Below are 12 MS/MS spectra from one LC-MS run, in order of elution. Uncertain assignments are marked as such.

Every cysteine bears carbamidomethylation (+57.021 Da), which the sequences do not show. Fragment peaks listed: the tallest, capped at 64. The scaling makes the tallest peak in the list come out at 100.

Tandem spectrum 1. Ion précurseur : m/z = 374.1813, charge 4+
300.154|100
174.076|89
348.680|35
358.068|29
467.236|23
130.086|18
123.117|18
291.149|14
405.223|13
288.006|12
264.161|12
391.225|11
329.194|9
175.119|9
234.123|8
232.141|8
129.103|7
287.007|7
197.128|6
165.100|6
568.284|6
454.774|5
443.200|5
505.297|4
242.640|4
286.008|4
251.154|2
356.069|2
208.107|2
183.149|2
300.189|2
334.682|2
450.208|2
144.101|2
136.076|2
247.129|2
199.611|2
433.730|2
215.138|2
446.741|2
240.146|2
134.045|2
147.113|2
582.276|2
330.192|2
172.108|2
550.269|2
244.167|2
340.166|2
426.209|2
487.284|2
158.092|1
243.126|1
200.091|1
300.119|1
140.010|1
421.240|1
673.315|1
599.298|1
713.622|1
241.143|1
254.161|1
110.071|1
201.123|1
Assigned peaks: y1 +R at 175.119, y2 +G at 232.141, y3 +P at 329.194, y3²⁺ at 165.100, b4²⁺ at 242.640, b5 +D at 599.298, b5²⁺ at 300.154, b6²⁺ +P at 348.680, b7²⁺ +L at 405.223, y1-NH3 at 158.092, y4-H3PO4²⁺ at 199.611, y5-H3PO4²⁺ at 243.126, b5-NH3 at 582.276, b5-H2O²⁺ at 291.149, b6-NH3²⁺ at 340.166, b8-H2O²⁺ at 446.741, int(LT-H2O) at 197.128, int(LT) at 215.138, int(RGND) at 443.200
Proposed peptides:
  RRGNDPLTSS[Phospho]PGR isolated at M+1, 0.85
  RRGNDPLTS[Phospho]SPGR isolated at M+1, 0.05
  RRGNDPLT[Phospho]SSPGR isolated at M+1, 0.05
Chemical formula: C56H98N23O23P

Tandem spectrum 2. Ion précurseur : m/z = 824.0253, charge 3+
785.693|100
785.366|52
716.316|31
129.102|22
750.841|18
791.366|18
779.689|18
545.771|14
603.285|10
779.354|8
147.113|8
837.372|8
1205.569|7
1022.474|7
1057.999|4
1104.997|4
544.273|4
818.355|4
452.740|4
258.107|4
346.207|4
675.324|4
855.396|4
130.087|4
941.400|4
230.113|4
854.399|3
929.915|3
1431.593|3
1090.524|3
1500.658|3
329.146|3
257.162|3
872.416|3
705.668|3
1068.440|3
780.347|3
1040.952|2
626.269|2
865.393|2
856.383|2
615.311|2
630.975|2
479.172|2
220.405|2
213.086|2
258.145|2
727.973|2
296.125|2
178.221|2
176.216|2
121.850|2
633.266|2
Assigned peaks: y1 +K at 147.113, y3 +AQ at 346.207, y6 +AEE at 675.324, y8²⁺ +TK at 452.740, y10 +GE at 1090.524, y10²⁺ at 545.771, y11 +N[Deamidated] at 1205.569, y11²⁺ at 603.285, b2 +QE at 258.107, b3 +A at 329.146, b9 at 872.416, b12²⁺ +PS[Phospho]E at 633.266, y1-H2O at 129.102, y1-NH3 at 130.087, y2-H2O at 257.162, y2-NH3 at 258.145, y14-H3PO4 at 1500.658, y14-H3PO4²⁺ at 750.841, y17-H3PO4²⁺ at 865.393, y18-H3PO4²⁺ at 929.915, y20-H3PO4²⁺ at 1022.474, y21-H3PO4²⁺ at 1057.999, b6-NH3 at 626.269, b9-H2O at 854.399, b9-NH3 at 855.396, a2 at 230.113, precursor-H3PO4³⁺ at 791.366, precursor-NH3³⁺ at 818.355
Proposed peptides:
  QEAGKEGTAPS[Phospho]EN[Deamidated]GETKAEEAQK, 0.90
Chemical formula: C96H157N28O46P
Precursor mass error: -0.1 ppm

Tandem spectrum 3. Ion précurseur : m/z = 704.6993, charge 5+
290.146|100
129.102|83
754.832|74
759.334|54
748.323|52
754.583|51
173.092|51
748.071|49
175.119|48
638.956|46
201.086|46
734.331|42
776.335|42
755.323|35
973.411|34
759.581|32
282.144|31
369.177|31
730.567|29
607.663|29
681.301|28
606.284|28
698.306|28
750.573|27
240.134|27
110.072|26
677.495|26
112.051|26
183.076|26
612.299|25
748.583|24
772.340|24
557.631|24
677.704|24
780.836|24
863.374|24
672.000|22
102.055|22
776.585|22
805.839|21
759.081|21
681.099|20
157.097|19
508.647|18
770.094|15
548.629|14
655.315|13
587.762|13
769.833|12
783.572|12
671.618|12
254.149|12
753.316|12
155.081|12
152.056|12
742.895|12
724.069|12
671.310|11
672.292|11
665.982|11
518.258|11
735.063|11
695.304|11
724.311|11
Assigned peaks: y1 +R at 175.119, y2 +D at 290.146, y4 +ID at 518.258, y6 +TD at 734.331, y7 +E at 863.374, b2 +EA at 201.086, b2-H2O at 183.076, b3-H2O at 282.144, b4-H3PO4 at 369.177, a1 at 102.055, a2 at 173.092, immonium H at 110.072
Proposed peptides:
  EAVS[Phospho]PPHREGEAAGGDHETESTSDKETDIDDR isolated at M+2, 0.40
  EAVSPPHREGEAAGGDHETES[Phospho]TSDKETDIDDR isolated at M+2, 0.05
  EAVSPPHREGEAAGGDHET[Phospho]ESTSDKETDIDDR isolated at M+2, 0.05
  EAVSPPHREGEAAGGDHETESTS[Phospho]DKETDIDDR isolated at M+2, 0.05
  anything else, 0.45

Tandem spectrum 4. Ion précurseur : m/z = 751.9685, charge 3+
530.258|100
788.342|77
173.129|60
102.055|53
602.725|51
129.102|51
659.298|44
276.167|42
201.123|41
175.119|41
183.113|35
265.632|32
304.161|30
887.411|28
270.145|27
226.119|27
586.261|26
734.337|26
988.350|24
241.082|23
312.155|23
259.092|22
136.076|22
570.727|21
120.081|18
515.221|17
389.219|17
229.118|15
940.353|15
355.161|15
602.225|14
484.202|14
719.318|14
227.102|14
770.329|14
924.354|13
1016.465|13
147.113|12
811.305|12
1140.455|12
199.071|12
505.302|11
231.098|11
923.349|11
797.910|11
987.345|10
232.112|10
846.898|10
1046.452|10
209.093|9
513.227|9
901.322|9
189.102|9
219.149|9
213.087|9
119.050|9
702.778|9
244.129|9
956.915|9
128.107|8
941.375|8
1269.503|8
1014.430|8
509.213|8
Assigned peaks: y1 +R at 175.119, y2 +E at 304.161, y4 +PE at 530.258, y4²⁺ at 265.632, y5 +E at 659.298, y6 +E at 788.342, y7 +V at 887.411, b2 +VT at 201.123, y4-NH3 at 513.227, y6-H2O at 770.329, b2-H2O at 183.113, b3-H2O at 312.155, b11-H3PO4 at 1269.503, a2 at 173.129, int(EP-H2O) at 209.093, int(TE-H2O) at 213.087, int(PQ) at 226.119, int(EP) at 227.102, int(EV) at 229.118, int(TE) at 231.098, int(EE-H2O) at 241.082, int(EE) at 259.092, int(EPQ) at 355.161, int(EPQE) at 484.202, immonium E at 102.055
Proposed peptides:
  VTEPQEES[Phospho]EEEVEEPEER, 0.85
  anything else, 0.15
Chemical formula: C88H137N22O45P
Precursor mass error: -0.4 ppm

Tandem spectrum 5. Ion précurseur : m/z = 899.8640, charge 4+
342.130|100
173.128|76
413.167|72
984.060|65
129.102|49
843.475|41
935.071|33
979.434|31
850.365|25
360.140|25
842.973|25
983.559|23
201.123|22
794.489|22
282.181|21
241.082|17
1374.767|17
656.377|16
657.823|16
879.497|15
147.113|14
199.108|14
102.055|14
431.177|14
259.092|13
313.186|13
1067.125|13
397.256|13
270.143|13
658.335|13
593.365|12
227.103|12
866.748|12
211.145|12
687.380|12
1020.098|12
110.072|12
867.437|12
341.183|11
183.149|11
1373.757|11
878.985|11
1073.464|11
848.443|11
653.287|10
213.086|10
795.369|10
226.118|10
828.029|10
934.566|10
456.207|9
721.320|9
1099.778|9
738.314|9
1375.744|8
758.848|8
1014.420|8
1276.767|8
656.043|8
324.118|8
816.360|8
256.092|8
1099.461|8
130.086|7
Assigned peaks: y1 +K at 147.113, y3 +HI at 397.256, y9 at 1073.464, y11²⁺ +IK at 657.823, y13²⁺ +SD at 758.848, y14²⁺ +D at 816.360, y17²⁺ +PND at 979.434, y17³⁺ at 653.287, y26³⁺ at 1014.420, b2 +SI at 201.123, y1-H2O at 129.102, y1-NH3 at 130.086, b3-H3PO4 at 270.143, b4-H3PO4 at 341.183, b5-H3PO4 at 456.207, a2 at 173.128, int(DSDI) at 431.177, immonium E at 102.055, immonium H at 110.072
Proposed peptides:
  SIS[Phospho]ADSFDQRDPGT[Phospho]PNDDSDIKECNSADHIK isolated at M+2, 0.40
  SIS[Phospho]ADS[Phospho]FDQRDPGTPNDDSDIKECNSADHIK isolated at M+2, 0.20
  SISADS[Phospho]FDQRDPGT[Phospho]PNDDSDIKECNSADHIK isolated at M+2, 0.10
  SIS[Phospho]ADSFDQ[Deamidated]RDPGT[Phospho]PNDDSDIKECNSADHIK isolated at M+1, 0.10
  anything else, 0.20

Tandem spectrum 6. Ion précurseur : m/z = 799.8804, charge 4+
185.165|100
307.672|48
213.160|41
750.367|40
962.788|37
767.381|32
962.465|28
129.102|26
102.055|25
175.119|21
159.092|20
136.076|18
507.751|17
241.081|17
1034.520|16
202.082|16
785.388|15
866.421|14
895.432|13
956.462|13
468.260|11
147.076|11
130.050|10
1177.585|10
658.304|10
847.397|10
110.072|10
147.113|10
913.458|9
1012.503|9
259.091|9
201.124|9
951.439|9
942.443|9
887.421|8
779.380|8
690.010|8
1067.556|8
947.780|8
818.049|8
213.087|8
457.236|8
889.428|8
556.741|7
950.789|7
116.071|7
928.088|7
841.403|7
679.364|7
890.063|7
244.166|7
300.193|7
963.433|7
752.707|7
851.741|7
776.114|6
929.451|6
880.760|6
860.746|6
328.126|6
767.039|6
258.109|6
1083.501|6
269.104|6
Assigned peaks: y1 +R at 175.119, y5²⁺ at 307.672, y9²⁺ at 556.741, y18²⁺ at 1083.501, y21³⁺ +GQT at 818.049, y24³⁺ +SGW at 928.088, b2 +VL at 213.160, b3 +S at 300.193, b9 at 929.451, y9-H3PO4²⁺ at 507.751, y11-H3PO4²⁺ at 658.304, y18-H3PO4²⁺ at 1034.520, y21-H3PO4²⁺ at 1177.585, a2 at 185.165, immonium E at 102.055, immonium W at 159.092
Proposed peptides:
  VLSNSGWGQTPIKQNTAWDTETS[Phospho]PRGER isolated at M+1, 0.80
  VLSNSGWGQTPIKQNTAWDT[Phospho]ETSPRGER isolated at M+1, 0.05
  anything else, 0.15

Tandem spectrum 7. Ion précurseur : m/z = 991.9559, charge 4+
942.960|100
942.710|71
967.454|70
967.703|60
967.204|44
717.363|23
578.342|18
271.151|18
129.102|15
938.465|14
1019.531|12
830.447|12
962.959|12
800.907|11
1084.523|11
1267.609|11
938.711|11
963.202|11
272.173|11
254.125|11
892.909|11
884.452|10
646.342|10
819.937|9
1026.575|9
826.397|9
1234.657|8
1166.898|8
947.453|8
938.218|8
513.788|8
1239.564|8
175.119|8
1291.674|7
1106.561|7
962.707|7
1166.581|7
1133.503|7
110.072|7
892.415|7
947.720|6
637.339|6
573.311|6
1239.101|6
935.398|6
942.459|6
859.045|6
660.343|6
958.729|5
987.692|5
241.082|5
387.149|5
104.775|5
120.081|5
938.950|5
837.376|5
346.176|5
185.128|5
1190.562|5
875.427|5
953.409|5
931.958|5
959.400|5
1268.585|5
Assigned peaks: y1 +R at 175.119, y7 at 573.311, y8 +S at 660.343, y9 +G at 717.363, y10 +L at 830.447, y12 +PV at 1026.575, y12²⁺ at 513.788, y17²⁺ at 819.937, y18²⁺ +E at 884.452, b2 +NR at 271.151, b5 +PPL at 578.342, b10 at 1019.531, y22-H2O²⁺ at 1133.503, b2-NH3 at 254.125, b13-H3PO4²⁺ at 637.339, precursor-H3PO4⁴⁺ at 967.204, immonium F at 120.081, precursor-H3PO4⁴⁺ isotope at 967.454, precursor-H3PO4⁴⁺ 2nd isotope at 967.703
Proposed peptides:
  NRPPLPAGTN[Deamidated]S[Phospho]KGPPDFS[Phospho]SDEEREPTPVLGSGAAAAGR isolated at M+1, 0.85
  anything else, 0.15
Chemical formula: C161H257N49O64P2

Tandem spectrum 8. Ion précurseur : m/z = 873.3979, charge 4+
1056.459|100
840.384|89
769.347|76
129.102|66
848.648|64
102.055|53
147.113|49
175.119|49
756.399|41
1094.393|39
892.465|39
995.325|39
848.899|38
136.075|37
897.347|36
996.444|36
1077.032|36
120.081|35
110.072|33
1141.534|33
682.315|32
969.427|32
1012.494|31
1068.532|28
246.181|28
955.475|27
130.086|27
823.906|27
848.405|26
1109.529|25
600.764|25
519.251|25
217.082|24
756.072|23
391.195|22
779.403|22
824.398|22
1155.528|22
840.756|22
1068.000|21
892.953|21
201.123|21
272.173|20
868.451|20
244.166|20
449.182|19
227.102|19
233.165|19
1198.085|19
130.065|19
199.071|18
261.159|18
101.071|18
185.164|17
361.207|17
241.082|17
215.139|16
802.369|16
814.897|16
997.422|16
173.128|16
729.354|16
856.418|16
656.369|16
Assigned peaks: y1 +R at 175.119, y3 +SE at 391.195, y4 +Q at 519.251, y5 +Y at 682.315, y6 +S at 769.347, y7 +A at 840.384, y8 +E at 969.427, y9 +S at 1056.459, y10 +V at 1155.528, y18²⁺ at 1012.494, y20²⁺ +EE at 1141.534, y21²⁺ +L at 1198.085, b7 at 995.325, b8 +V at 1094.393, b7-H3PO4 at 897.347, b7-H3PO4²⁺ at 449.182, b18-H3PO4²⁺ at 1068.000, precursor-H3PO4⁴⁺ at 848.405, int(TV-CO) at 173.128, int(SE-H2O) at 199.071, int(TV) at 201.123, int(SE) at 217.082, immonium Q at 101.071, immonium E at 102.055, immonium F at 120.081, immonium Y at 136.075
Proposed peptides:
  RMYS[Phospho]FDDVLEEGKRPPTMTVSEASYQSER isolated at M+2, 0.95
Chemical formula: C145H227N40O54PS2

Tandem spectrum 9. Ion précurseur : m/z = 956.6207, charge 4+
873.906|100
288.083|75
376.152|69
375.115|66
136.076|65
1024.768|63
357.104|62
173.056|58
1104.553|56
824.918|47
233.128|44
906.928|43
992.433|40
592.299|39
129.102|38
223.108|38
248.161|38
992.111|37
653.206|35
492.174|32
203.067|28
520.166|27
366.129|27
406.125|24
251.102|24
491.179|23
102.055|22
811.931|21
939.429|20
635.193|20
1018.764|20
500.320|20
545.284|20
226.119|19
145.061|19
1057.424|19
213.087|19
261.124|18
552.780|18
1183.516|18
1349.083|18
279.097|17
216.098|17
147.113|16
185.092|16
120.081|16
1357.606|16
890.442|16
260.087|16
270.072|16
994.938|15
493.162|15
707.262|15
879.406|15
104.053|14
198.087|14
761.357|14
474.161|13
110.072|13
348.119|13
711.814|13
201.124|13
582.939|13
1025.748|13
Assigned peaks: y1 +K at 147.113, y2 +T at 248.161, y5 +SQE at 592.299, y8 +TAD at 879.406, y10 +PK at 1104.553, y10²⁺ at 552.780, y12²⁺ +HT[Phospho] at 711.814, y13²⁺ +V at 761.357, y15²⁺ +PQ at 873.906, y15³⁺ at 582.939, y16²⁺ +M at 939.429, y20²⁺ at 1183.516, y26³⁺ at 1057.424, b2 +DG at 173.056, b3 +D at 288.083, b4 +S at 375.115, b6 +YD at 653.206, y1-H2O at 129.102, y15-H3PO4²⁺ at 824.918, y16-H3PO4²⁺ at 890.442, y17-H2O²⁺ at 994.938, y23-H3PO4²⁺ at 1349.083, b3-H2O at 270.072, b4-H2O at 357.104, b5-H2O at 520.166, b6-H2O at 635.193, a2 at 145.061, a3 at 260.087, int(DP-CO) at 185.092, int(SQ-H2O) at 198.087, int(DS) at 203.067, int(DP) at 213.087, int(SQ) at 216.098, int(SY-CO) at 223.108, int(PQ) at 226.119, int(PY-CO) at 233.128, int(SY) at 251.102, int(PY) at 261.124, int(YD) at 279.097, int(DSY-H2O) at 348.119, int(DSY) at 366.129, int(YDP) at 376.152, int(DPYD) at 491.179, immonium E at 102.055, immonium M at 104.053, immonium H at 110.072, immonium F at 120.081, immonium Y at 136.076
Proposed peptides:
  DGDSYDPYDFS[Phospho]DTEEEMPQVHT[Phospho]PKTADSQETK isolated at M+1, 0.45
  DGDSYDPY[Phospho]DFSDTEEEMPQVHT[Phospho]PKTADSQETK isolated at M+1, 0.35
  DGDSYDPYDFSDT[Phospho]EEEMPQVHT[Phospho]PKTADSQETK isolated at M+1, 0.10

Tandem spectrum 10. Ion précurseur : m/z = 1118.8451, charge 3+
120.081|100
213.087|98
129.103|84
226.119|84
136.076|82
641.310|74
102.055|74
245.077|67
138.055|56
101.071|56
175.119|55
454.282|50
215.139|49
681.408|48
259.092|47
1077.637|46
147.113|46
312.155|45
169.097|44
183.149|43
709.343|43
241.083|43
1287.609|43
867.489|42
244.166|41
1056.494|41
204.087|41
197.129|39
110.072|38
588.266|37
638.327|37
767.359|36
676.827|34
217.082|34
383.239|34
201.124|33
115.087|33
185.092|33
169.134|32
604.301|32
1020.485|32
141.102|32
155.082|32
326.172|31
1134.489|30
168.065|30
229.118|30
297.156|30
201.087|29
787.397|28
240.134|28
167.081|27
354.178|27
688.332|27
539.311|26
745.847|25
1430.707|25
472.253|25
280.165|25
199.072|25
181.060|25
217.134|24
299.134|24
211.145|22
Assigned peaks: y1 +K at 147.113, y3 +HV at 383.239, y4 +A at 454.282, y6 +NL at 681.408, y7 +W at 867.489, y9 +PL at 1077.637, y9²⁺ at 539.311, y12 +N[Deamidated]AS[Phospho] at 1430.707, b6 at 688.332, b7 +V at 787.397, y1-H2O at 129.103, b10-H3PO4 at 1056.494, a2 at 217.134, int(PQA) at 297.156, int(PSN) at 299.134, immonium Q at 101.071, immonium E at 102.055, immonium H at 110.072, immonium F at 120.081
Proposed peptides:
  FPSNLEVEAS[Phospho]PQASSAEVN[Deamidated]AS[Phospho]PLWNLAHVK isolated at M+1, 0.75
  FPSNLEVEAS[Phospho]PQASSAEVNAS[Phospho]PLWNLAHVK isolated at M+2, 0.10
  anything else, 0.15

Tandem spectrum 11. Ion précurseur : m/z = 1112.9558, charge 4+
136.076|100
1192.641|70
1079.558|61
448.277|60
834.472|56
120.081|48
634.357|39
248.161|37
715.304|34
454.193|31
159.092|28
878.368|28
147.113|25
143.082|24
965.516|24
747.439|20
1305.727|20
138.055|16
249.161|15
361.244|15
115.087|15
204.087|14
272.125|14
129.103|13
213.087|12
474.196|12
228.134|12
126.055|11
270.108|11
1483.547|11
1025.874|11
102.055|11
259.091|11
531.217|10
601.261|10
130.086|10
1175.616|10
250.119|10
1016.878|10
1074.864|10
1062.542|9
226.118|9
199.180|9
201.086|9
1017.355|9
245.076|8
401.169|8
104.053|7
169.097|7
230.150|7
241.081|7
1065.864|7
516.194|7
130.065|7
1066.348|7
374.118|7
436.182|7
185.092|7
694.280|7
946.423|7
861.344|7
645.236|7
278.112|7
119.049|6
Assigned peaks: y1 +K at 147.113, y2 +T at 248.161, y3 +L at 361.244, y4 +S at 448.277, y5 +W at 634.357, y6 +L at 747.439, y7 +S at 834.472, y8 +M at 965.516, y9 +N at 1079.558, y10 +L at 1192.641, y11 +I at 1305.727, b2 +AA at 143.082, b3 +E at 272.125, b4 +E at 401.169, b5 +D at 516.194, b6 +E at 645.236, b13 at 1483.547, y1-H2O at 129.103, y1-NH3 at 130.086, y2-H2O at 230.150, y10-NH3 at 1175.616, a2 at 115.087, int(PS) at 185.092, int(AE) at 201.086, int(PD) at 213.087, int(LN) at 228.134, int(EE-H2O) at 241.081, int(ED) at 245.076, int(NY-CO) at 250.119, int(EE) at 259.091, int(GPD) at 270.108, int(NY) at 278.112, int(EED) at 374.118, int(PSGPD) at 454.193, int(PDFN) at 474.196, int(PSGPDF) at 601.261, immonium E at 102.055, immonium M at 104.053, immonium F at 120.081, immonium Y at 136.076, immonium W at 159.092
Proposed peptides:
  AAEEDETQNQHDDSS[Phospho]SDSGT[Phospho]PSGPDFNYILNMSLWSLTK isolated at M+2, 0.10
  AAEEDETQNQHDDS[Phospho]SSDSGT[Phospho]PSGPDFNYILNMSLWSLTK isolated at M+2, 0.05
  AAEEDETQNQHDDSSS[Phospho]DSGT[Phospho]PSGPDFNYILNMSLWSLTK isolated at M+2, 0.05
  AAEEDETQNQHDDSSSDS[Phospho]GT[Phospho]PSGPDFNYILNMSLWSLTK isolated at M+2, 0.05
  anything else, 0.75

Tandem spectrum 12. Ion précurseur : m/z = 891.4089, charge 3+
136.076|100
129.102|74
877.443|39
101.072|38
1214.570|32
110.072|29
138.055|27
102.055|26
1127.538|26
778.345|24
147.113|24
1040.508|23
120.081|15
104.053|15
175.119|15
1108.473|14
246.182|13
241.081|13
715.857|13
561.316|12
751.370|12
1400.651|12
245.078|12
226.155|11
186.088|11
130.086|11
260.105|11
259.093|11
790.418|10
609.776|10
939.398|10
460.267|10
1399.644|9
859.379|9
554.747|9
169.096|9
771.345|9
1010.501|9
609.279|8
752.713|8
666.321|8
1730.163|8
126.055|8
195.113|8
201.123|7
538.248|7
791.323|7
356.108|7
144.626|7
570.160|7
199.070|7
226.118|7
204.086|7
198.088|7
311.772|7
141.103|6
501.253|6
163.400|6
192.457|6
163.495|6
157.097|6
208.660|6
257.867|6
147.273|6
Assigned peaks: y1 +R at 175.119, y3 +WV at 460.267, y4 +T at 561.316, y6 +TQ at 790.418, y7 +S at 877.443, y8 +Y at 1040.508, y9 +S at 1127.538, y10 +S at 1214.570, y12 +GQ at 1399.644, b2 +KP at 226.155, b3²⁺ +S at 157.097, b7 at 778.345, b10 +MQA at 1108.473, b10²⁺ at 554.747, b10-H3PO4 at 1010.501, immonium Q at 101.072, immonium M at 104.053, immonium Y at 136.076, y12 isotope at 1400.651
Proposed peptides:
  KPSVS[Phospho]AQMQAYGQSSYSTQTWVR isolated at M+2, 0.50
  KPS[Phospho]VSAQMQAYGQSSYSTQTWVR isolated at M+2, 0.45

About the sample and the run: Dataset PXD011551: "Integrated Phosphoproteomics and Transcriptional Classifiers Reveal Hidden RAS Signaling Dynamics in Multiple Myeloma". organism=Homo sapiens. Sample conditions: health: multiple myeloma; strain: MM.1S; extract: phosphopeptide enrichment (Fe3+-IMAC). The sample was digested using trypsin. Spectra from Q Exactive Plus, fragmentation method HCD.